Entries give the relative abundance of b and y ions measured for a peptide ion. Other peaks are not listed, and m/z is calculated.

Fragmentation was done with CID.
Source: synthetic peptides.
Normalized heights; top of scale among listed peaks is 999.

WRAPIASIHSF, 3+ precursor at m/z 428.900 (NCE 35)
166.086 188 y(1)
172.097 2 b(2)^2+
252.134 10 y(4)^2+
253.118 81 y(2)
256.142 263 b(4)^2+
295.650 456 y(5)^2+
312.684 894 b(5)^2+
331.169 552 y(6)^2+
343.188 79 b(2)
348.203 999 b(6)^2+
387.711 24 y(7)^2+
390.177 122 y(3)
391.719 258 b(7)^2+
414.225 284 b(3)
436.237 14 y(8)^2+
448.261 20 b(8)^2+
471.756 101 y(9)^2+
503.261 258 y(4)
511.278 126 b(4)
516.791 140 b(9)^2+
549.806 234 y(10)^2+
560.307 325 b(10)^2+
590.293 931 y(5)
624.362 510 b(5)
661.330 957 y(6)
695.399 181 b(6)
774.414 17 y(7)
782.431 6 b(7)
871.467 3 y(8)

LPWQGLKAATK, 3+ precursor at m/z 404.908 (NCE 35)
147.113 33 y(1)
160.102 1 y(3)^2+
195.621 5 y(4)^2+
211.144 50 b(2)
248.160 11 y(2)
316.211 9 y(6)^2+
319.198 12 y(3)
344.721 31 y(7)^2+
390.235 79 y(4)
397.223 25 b(3)
408.751 6 y(8)^2+
412.245 17 b(7)^2+
447.763 11 b(8)^2+
483.282 13 b(9)^2+
501.790 640 y(9)^2+
518.330 19 y(5)
525.282 62 b(4)
533.806 58 b(10)^2+
550.317 999 y(10)^2+
582.303 33 b(5)
631.414 4 y(6)
688.435 25 y(7)
695.388 15 b(6)
816.494 11 y(8)
823.482 3 b(7)
894.520 1 b(8)
965.557 1 b(9)
1002.573 1 y(9)

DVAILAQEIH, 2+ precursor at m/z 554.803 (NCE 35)
156.077 6 y(1)
215.103 151 b(2)
269.161 43 y(2)
286.140 391 b(3)
299.153 1 y(5)^2+
355.695 11 y(6)^2+
398.203 126 y(3)
399.224 517 b(4)
412.237 28 y(7)^2+
447.756 173 y(8)^2+
497.290 9 y(9)^2+
512.308 454 b(5)
526.262 278 y(4)
583.345 239 b(6)
597.299 725 y(5)
710.383 999 y(6)
711.404 430 b(7)
823.467 212 y(7)
840.446 67 b(8)
894.504 258 y(8)
953.530 119 b(9)
993.573 1 y(9)

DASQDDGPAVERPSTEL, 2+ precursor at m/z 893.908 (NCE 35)
274.103 4 b(3)
362.192 18 y(3)
402.162 19 b(4)
449.224 2 y(4)
465.748 1 y(8)^2+
501.267 4 y(9)^2+
517.189 59 b(5)
546.277 382 y(5)
549.793 12 y(10)^2+
578.304 6 y(11)^2+
621.273 3 b(12)^2+
632.216 111 b(6)
669.800 15 b(13)^2+
689.237 59 b(7)
693.331 11 y(13)^2+
702.378 652 y(6)
713.316 11 b(14)^2+
757.360 120 y(14)^2+
763.840 88 b(15)^2+
786.290 15 b(8)
800.876 390 y(15)^2+
828.361 440 b(16)^2+
831.421 999 y(7)
836.395 117 y(16)^2+
857.327 213 b(9)
930.489 406 y(8)
956.396 453 b(10)
1001.526 22 y(9)
1085.438 313 b(11)
1098.579 208 y(10)
1155.600 371 y(11)
1241.539 639 b(12)
1270.627 158 y(12)
1338.592 4 b(13)
1385.654 151 y(13)
1425.624 37 b(14)
1513.713 6 y(14)
1526.672 44 b(15)
1600.745 4 y(15)
1655.714 1 b(16)
1671.782 1 y(16)

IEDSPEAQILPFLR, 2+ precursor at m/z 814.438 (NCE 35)
243.134 10 b(2)
288.203 8 y(2)
358.161 17 b(3)
435.271 15 y(3)
443.779 1 y(7)^2+
445.193 48 b(4)
479.298 1 y(8)^2+
532.324 999 y(4)
542.246 4 b(5)
592.345 103 y(10)^2+
635.861 44 y(11)^2+
645.408 317 y(5)
671.288 26 b(6)
693.375 14 y(12)^2+
742.325 54 b(7)
757.896 8 y(13)^2+
758.492 133 y(6)
870.384 62 b(8)
886.551 133 y(7)
957.588 64 y(8)
983.468 211 b(9)
1086.631 20 y(9)
1096.552 563 b(10)
1183.683 221 y(10)
1193.605 14 b(11)
1270.715 31 y(11)
1340.673 9 b(12)
1385.742 49 y(12)
1453.757 41 b(13)
1514.785 1 y(13)

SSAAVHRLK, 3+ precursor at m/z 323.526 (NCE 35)
147.113 83 y(1)
175.071 104 b(2)
208.653 1 y(3)^2+
246.108 148 b(3)
260.197 5 y(2)
277.140 19 b(6)^2+
277.182 19 y(4)^2+
326.716 8 y(5)^2+
355.191 4 b(7)^2+
362.235 70 y(6)^2+
397.753 999 y(7)^2+
411.733 42 b(8)^2+
416.214 8 b(5)
416.298 8 y(3)
441.269 193 y(8)^2+
553.273 11 b(6)
553.357 11 y(4)
652.425 2 y(5)
723.462 1 y(6)

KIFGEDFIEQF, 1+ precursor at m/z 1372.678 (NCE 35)
389.255 4 b(3)
423.187 5 y(3)
446.276 3 b(4)
536.271 9 y(4)
575.319 107 b(5)
683.340 18 y(5)
690.346 346 b(6)
798.367 6 y(6)
837.414 233 b(7)
927.409 8 y(7)
950.498 814 b(8)
984.431 32 y(8)
1079.541 790 b(9)
1131.499 135 y(9)
1207.599 999 b(10)
1244.583 53 y(10)

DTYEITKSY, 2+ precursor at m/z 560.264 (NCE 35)
182.081 354 y(1)
217.082 100 b(2)
269.113 872 y(2)
306.174 1 y(5)^2+
380.145 70 b(3)
397.208 407 y(3)
426.211 58 b(7)^2+
452.227 444 y(7)^2+
469.727 142 b(8)^2+
498.256 701 y(4)
502.750 49 y(8)^2+
509.188 439 b(4)
611.340 622 y(5)
622.272 588 b(5)
723.320 630 b(6)
740.383 493 y(6)
851.415 968 b(7)
903.446 437 y(7)
938.447 999 b(8)
1004.494 1 y(8)

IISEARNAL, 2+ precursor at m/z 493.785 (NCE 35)
203.139 21 y(2)
227.175 243 b(2)
237.145 4 y(4)^2+
314.207 32 b(3)
317.182 9 y(3)
337.185 6 y(6)^2+
380.701 47 y(7)^2+
392.719 31 b(7)^2+
428.238 308 b(8)^2+
437.243 119 y(8)^2+
443.250 35 b(4)
473.283 56 y(4)
514.287 15 b(5)
544.320 93 y(5)
670.388 24 b(6)
673.363 60 y(6)
760.395 999 y(7)
784.431 35 b(7)
855.468 52 b(8)
873.479 23 y(8)

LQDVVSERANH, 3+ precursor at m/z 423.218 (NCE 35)
156.077 97 y(1)
171.082 9 y(3)^2+
242.150 999 b(2)
249.133 27 y(4)^2+
270.120 21 y(2)
313.654 10 y(5)^2+
341.157 26 y(3)
357.170 380 y(6)^2+
357.177 380 b(3)
406.704 583 y(7)^2+
456.238 688 y(8)^2+
456.245 688 b(4)
464.248 4 b(8)^2+
497.258 42 y(4)
499.767 7 b(9)^2+
555.314 26 b(5)
556.788 37 b(10)^2+
577.781 721 y(10)^2+
626.300 24 y(5)
642.346 5 b(6)
713.333 149 y(6)
771.388 2 b(7)
812.401 61 y(7)
911.469 5 y(8)
927.489 1 b(8)
998.527 2 b(9)
1026.496 1 y(9)

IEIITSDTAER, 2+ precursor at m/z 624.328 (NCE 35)
175.119 2 y(1)
243.134 418 b(2)
296.140 3 y(5)^2+
304.162 36 y(2)
356.218 422 b(3)
375.199 43 y(3)
390.180 3 y(7)^2+
446.722 4 y(8)^2+
469.302 223 b(4)
476.246 78 y(4)
503.264 122 y(9)^2+
567.786 21 y(10)^2+
570.350 136 b(5)
591.273 174 y(5)
657.382 40 b(6)
678.305 457 y(6)
772.409 35 b(7)
779.353 999 y(7)
873.456 28 b(8)
892.437 601 y(8)
944.494 25 b(9)
1005.521 657 y(9)
1073.536 33 b(10)
1134.564 22 y(10)

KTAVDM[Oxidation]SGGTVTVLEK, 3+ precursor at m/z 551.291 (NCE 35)
195.123 6 y(3)^2+
230.150 30 b(2)
258.145 56 b(5)^2+
276.155 75 y(2)
295.181 18 y(5)^2+
301.187 27 b(3)
331.663 151 b(6)^2+
344.716 193 y(6)^2+
375.179 135 b(7)^2+
389.239 170 y(3)
395.239 272 y(7)^2+
400.255 193 b(4)
403.689 178 b(8)^2+
423.750 88 y(8)^2+
432.200 77 b(9)^2+
452.261 66 y(9)^2+
482.724 329 b(10)^2+
488.308 195 y(4)
495.777 26 y(10)^2+
515.282 176 b(5)
532.258 558 b(11)^2+
569.295 74 y(11)^2+
582.782 113 b(12)^2+
589.356 999 y(5)
626.808 140 y(12)^2+
632.316 70 b(13)^2+
662.318 138 b(6)
676.342 31 y(13)^2+
688.424 537 y(6)
688.858 537 b(14)^2+
711.861 33 y(14)^2+
749.350 105 b(7)
753.379 647 b(15)^2+
762.385 48 y(15)^2+
789.472 90 y(7)
806.371 93 b(8)
846.493 167 y(8)
863.393 61 b(9)
903.515 53 y(9)
964.440 98 b(10)
990.547 32 y(10)
1063.509 8 b(11)
1137.582 1 y(11)

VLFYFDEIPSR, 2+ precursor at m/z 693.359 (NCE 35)
213.160 66 b(2)
262.151 17 y(2)
359.204 999 y(3)
360.228 291 b(3)
472.288 225 y(4)
513.748 13 y(8)^2+
523.292 115 b(4)
587.282 409 y(9)^2+
601.330 126 y(5)
643.824 40 y(10)^2+
670.360 153 b(5)
716.357 312 y(6)
785.387 74 b(6)
863.426 534 y(7)
914.429 175 b(7)
1026.489 372 y(8)
1027.514 924 b(8)
1124.566 13 b(9)
1173.557 415 y(9)
1211.598 9 b(10)
1286.642 6 y(10)

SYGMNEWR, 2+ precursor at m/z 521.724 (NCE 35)
175.119 27 y(1)
251.103 197 b(2)
302.646 1 y(4)^2+
308.124 86 b(3)
361.198 115 y(2)
368.166 1 y(5)^2+
396.677 29 y(6)^2+
439.165 44 b(4)
478.208 70 y(7)^2+
490.241 64 y(3)
553.208 14 b(5)
604.284 214 y(4)
682.250 32 b(6)
735.324 61 y(5)
792.346 999 y(6)
868.329 16 b(7)
955.409 1 y(7)